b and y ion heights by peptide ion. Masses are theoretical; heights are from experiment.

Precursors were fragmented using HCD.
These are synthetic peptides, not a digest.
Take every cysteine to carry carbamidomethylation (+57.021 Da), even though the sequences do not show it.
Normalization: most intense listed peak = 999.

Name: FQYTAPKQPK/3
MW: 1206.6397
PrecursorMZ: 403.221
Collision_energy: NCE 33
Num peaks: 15
147.113 130 y1
244.166 480 y2
250.663 10 y4++
276.134 250 b2
299.190 420 y5++
334.708 200 y6++
372.224 140 y3
385.232 100 y7++
439.198 40 b3
466.764 100 y8++
500.319 160 y4
597.372 999 y5
668.409 370 y6
769.457 280 y7
932.520 30 y8

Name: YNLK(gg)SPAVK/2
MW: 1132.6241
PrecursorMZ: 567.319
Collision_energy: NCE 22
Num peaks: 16
147.113 320 y1
246.181 80 y2
278.114 999 b2
317.218 30 y3
391.198 270 b3
414.271 330 y4
428.766 669 y7++
485.788 390 y8++
501.303 859 y5
633.336 390 b4
720.367 160 b5
743.441 929 y6
856.525 989 y7
888.457 90 b7
970.568 160 y8
987.526 330 b8

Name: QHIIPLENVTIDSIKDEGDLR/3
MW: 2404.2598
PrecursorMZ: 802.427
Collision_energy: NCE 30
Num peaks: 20
175.119 100 y1
266.125 120 b2
288.203 170 y2
379.209 150 b3
492.293 40 b4
516.770 20 y9++
589.294 90 y5
704.321 40 y6
787.905 70 y14++
832.416 70 y7
852.426 30 y15++
908.968 30 y16++
945.515 70 b8
957.494 999 y17++
1014.036 200 y18++
1032.532 80 y9
1070.578 120 y19++
1147.559 110 y10
1260.643 30 y11
1361.691 130 y12

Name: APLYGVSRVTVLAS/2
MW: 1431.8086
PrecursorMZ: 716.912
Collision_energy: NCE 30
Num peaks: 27
106.050 110 y1
169.097 799 b2
177.087 340 y2
282.181 619 b3
290.171 160 y3
389.239 40 y4
422.737 60 b8++
445.245 270 b4
472.272 110 b9++
502.266 70 b5
522.795 629 b10++
572.330 559 b11++
601.334 100 b6
628.872 519 b12++
664.390 110 b13++
681.393 100 y13++
745.457 60 y7
832.489 430 y8
844.468 80 b8
931.557 150 y9
943.536 100 b9
988.579 999 y10
1044.584 270 b10
1143.652 679 b11
1151.642 889 y11
1256.736 260 b12
1264.726 400 y12

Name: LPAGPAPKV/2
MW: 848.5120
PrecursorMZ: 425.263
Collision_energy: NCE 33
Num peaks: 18
118.086 70 y1
211.144 200 b2
246.181 110 y2
256.166 50 y5++
282.181 40 b3
284.676 20 y6++
339.203 60 b4
343.234 899 y3
368.721 999 y8++
414.271 60 y4
436.255 20 b5
507.293 180 b6
511.324 180 y5
568.345 649 y6
604.345 20 b7
639.382 909 y7
732.440 20 b8
736.435 529 y8

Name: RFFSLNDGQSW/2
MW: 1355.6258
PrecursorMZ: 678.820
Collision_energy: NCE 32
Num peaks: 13
205.097 959 y1
292.129 999 y2
304.177 80 b2
440.719 130 b7++
451.245 150 b3
469.230 60 b8++
538.277 220 b4
651.361 410 b5
765.404 420 b6
880.431 559 b7
937.453 460 b8
1065.511 769 b9
1152.543 320 b10

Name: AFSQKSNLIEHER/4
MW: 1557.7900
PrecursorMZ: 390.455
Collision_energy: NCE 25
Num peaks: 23
175.119 80 y1
219.113 150 b2
221.114 80 y3++
285.635 50 y4++
304.162 70 y2
342.177 80 y5++
375.872 20 y9+++
382.190 30 b7++
398.719 50 y6++
418.558 40 y10+++
441.220 300 y3
447.569 999 y11+++
455.741 20 y7++
496.592 260 y12+++
499.257 210 y8++
563.304 460 y9++
570.263 709 y4
627.333 40 y10++
670.849 70 y11++
683.347 240 y5
796.431 30 y6
910.474 20 y7
997.506 40 y8

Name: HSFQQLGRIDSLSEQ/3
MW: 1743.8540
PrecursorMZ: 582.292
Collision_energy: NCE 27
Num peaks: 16
147.076 999 y1
225.098 120 b2
276.119 50 y2
363.151 40 y3
372.167 20 b3
477.749 30 b8++
500.225 40 b4
534.291 50 b9++
591.804 110 b10++
628.284 50 b5
635.320 340 b11++
687.355 60 y12++
691.862 420 b12++
735.378 490 b13++
741.368 30 b6
799.900 699 b14++

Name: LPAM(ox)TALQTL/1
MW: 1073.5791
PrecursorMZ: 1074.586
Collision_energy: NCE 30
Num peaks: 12
132.102 20 y1
211.144 120 b2
282.181 130 b3
361.208 50 y3
429.217 350 b4
530.264 240 b5
601.301 999 b6
646.377 20 y6
714.385 380 b7
842.444 270 b8
943.492 90 b9
961.502 100 y9

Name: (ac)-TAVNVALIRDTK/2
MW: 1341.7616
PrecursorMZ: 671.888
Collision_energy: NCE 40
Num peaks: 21
147.113 260 y1
215.103 310 b2
248.160 500 y2
314.171 839 b3
363.187 140 y3
408.751 30 y7++
428.214 220 b4
458.285 20 y8++
515.306 10 y9++
519.289 160 y4
527.282 230 b5
598.320 60 b6
632.373 190 y5
745.457 330 y6
816.494 999 y7
915.562 390 y8
980.589 30 b9
1029.605 679 y9
1095.616 150 b10
1128.674 80 y10
1199.711 30 y11

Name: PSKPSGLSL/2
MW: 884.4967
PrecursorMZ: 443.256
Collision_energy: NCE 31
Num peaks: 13
132.102 679 y1
185.092 150 b2
219.134 999 y2
313.187 330 b3
334.192 70 b7++
377.708 120 b8++
497.272 20 b5
554.293 100 b6
573.324 300 y6
667.377 330 b7
701.419 140 y7
754.409 170 b8
788.451 450 y8

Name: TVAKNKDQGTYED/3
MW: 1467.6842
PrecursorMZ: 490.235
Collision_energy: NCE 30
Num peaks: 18
134.045 999 y1
201.123 539 b2
263.087 40 y2
272.160 80 b3
400.255 10 b4
426.151 10 y3
443.243 10 b8++
471.754 30 b9++
514.298 30 b5
522.278 60 b10++
603.809 110 b11++
634.791 70 y11++
668.331 100 b12++
757.420 30 b7
885.479 30 b8
942.500 20 b9
1043.548 20 b10
1069.443 10 y9

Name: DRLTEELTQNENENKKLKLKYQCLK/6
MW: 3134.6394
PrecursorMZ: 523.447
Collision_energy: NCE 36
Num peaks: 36
147.113 659 y1
243.637 80 b4++
260.197 140 y2
272.135 619 b2
308.158 140 b5++
372.680 50 b6++
385.219 440 b3
420.228 290 y3
429.222 20 b7++
476.768 120 y7++
479.746 60 b8++
483.971 30 y11+++
486.267 729 b4
521.985 150 y12+++
540.815 370 y8++
548.286 100 y4
564.999 50 y13+++
597.357 240 y9++
603.013 350 y14+++
615.310 979 b5
646.028 190 y15+++
661.405 210 y10++
684.042 739 y16+++
711.349 400 y5
725.452 90 y11++
726.728 120 y17+++
744.352 999 b6
760.411 240 y18+++
782.474 90 y12++
839.444 200 y6
846.995 50 y13++
857.436 100 b7
904.017 150 y14++
952.528 190 y7
1025.559 70 y16++
1080.623 40 y8